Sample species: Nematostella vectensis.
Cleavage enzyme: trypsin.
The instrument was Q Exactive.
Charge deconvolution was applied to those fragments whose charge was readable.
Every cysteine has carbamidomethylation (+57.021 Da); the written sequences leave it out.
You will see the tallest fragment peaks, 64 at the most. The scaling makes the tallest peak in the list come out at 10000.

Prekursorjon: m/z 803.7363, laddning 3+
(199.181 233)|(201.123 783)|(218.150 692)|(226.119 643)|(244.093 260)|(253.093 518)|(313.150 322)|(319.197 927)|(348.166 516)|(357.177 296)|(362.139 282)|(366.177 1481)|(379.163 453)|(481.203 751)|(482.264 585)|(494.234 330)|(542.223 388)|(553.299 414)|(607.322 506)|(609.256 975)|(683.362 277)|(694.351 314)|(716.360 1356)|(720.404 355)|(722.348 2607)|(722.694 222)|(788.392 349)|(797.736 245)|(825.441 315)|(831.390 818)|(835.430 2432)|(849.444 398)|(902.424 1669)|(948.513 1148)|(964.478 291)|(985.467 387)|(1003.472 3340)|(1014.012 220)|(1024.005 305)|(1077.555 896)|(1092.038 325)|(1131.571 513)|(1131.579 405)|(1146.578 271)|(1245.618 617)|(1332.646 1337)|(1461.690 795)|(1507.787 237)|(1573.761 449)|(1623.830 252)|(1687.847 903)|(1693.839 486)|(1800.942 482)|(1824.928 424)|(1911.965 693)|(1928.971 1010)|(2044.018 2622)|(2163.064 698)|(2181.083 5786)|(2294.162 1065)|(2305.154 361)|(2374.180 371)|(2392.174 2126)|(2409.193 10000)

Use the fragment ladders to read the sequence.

For precursor m/z 803.7363 and charge 3+: neutral mass 2408.187 Da.

The y-ion series, read from the C-terminus, with a start of 19.018 (water plus a proton):
y2 218.150: +199.132 = possibly A + K (order not shown)
y3 319.197: +101.047 = T
y4 482.264: +163.067 = Y
y5 553.299: +71.035 = A
y6 716.360: +163.061 = Y
y7 831.390: +115.030 = D
y8 902.424: +71.034 = A
y9 1003.472: +101.048 = T
y10 1131.571: +128.099 = K
y11 1245.618: +114.047 = N
y12 1332.646: +87.028 = S
y13 1461.690: +129.044 = E
y15 1687.847: +226.157 = tentatively L/I + L/I
y16 1800.942: +113.095 = L/I
y18 2044.018: +243.076 = possibly D + Q, or E + N (order not shown)
y19 2181.083: +137.065 = H
y20 2294.162: +113.079 = L/I
Last y ion to whole peptide (MH+): 115.03 = D

Series: b; read from: N-terminus; start: a proton (1.007):
b 366.177: +365.170 = an unresolved gap
b 481.203: +115.026 = D
b 609.256: +128.053 = Q
b 722.348: +113.092 = L/I
b 835.430: +113.082 = L/I
b 948.513: +113.083 = L/I
b 1077.555: +129.042 = E
b 1507.787: +430.232 = an unresolved gap
b 1693.839: +186.052 = possibly A + D, or E + G (order not shown)

That gives DLHDQLLLESNKTADYAYT[199.132 Da]; these steps do not settle the rest. L = Leu or Ile.

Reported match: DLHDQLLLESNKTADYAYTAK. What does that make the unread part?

AK accounts for the 199.132 gap (calc. 199.132).
Peptide mass: 2408.186 Da (calculated).

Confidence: high, 99%
Peak annotations: {"201.12": "a2", "218.15": "y2", "244.09": "internal DQ", "253.09": "internal HD", "319.20": "y3", "348.17": "b3-H2O", "357.18": "internal DQL", "366.18": "b3", "481.20": "b4", "482.26": "y4", "494.23": "internal LHDQ", "553.30": "y5", "609.26": "b5", "694.35": "a6", "716.36": "y6", "722.35": "b6", "797.74": "p-H2O³⁺", "831.39": "y7", "835.43": "b7", "902.42": "y8", "948.51": "b8", "964.48": "b17²⁺", "985.47": "y9-H2O", "1003.47": "y9", "1014.01": "y18-NH3²⁺", "1077.56": "b9", "1131.57": "y10", "1146.58": "b10-H2O", "1245.62": "y11", "1332.65": "y12", "1461.69": "y13", "1507.79": "b13", "1687.85": "y15", "1693.84": "b15", "1800.94": "y16", "1911.97": "y17-NH3", "2044.02": "y18", "2163.06": "y19-H2O", "2181.08": "y19", "2294.16": "y20", "2409.19": "p"}